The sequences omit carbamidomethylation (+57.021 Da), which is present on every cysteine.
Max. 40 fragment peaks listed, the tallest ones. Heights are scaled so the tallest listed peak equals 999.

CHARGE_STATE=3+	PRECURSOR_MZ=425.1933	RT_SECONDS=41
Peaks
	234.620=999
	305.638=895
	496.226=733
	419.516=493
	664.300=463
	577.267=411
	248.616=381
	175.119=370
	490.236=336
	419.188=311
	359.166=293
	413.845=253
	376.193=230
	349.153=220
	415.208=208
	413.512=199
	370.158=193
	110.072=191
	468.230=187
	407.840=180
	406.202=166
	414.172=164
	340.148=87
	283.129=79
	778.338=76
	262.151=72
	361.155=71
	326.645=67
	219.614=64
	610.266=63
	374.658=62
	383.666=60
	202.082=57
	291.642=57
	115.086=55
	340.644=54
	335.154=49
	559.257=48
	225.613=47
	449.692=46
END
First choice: SRDHNSSNNSR, 99%
Molecular formula: C46H76N22O21
Theoretical neutral mass: 1272.5555 Da
Error: +2.0 ppm
Intensity explained: 68%
From protein: Peptidyl-prolyl cis-trans isomerase G (PPIG, Q13427)
Measured neutral mass: 1272.558 Da
Identified fragments: 110.072 (imm. H); 175.119 (y1+); 202.082 (internal NS); 248.616 (b4++); 262.151 (y2+); 305.638 (b5++); 340.148 (b6-H2O++); 340.644 (b6-NH3++); 349.153 (b6++); 359.166 (b3+); 376.193 (y3+); 383.666 (b7-H2O++); 419.188 (precursor-H2O+++); 419.516 (precursor-NH3+++); 449.692 (b8++); 468.230 (a4+); 490.236 (y4+); 496.226 (b4+); 559.257 (y5-H2O+); 577.267 (y5+); 610.266 (b5+); 664.300 (y6+); 778.338 (y7+)

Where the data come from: Origin (species): Homo sapiens. Experimental condition: material: cell line; strain: TOV112DR. Proteins were subjected to digestion with trypsin. Fragmentation was done with HCD.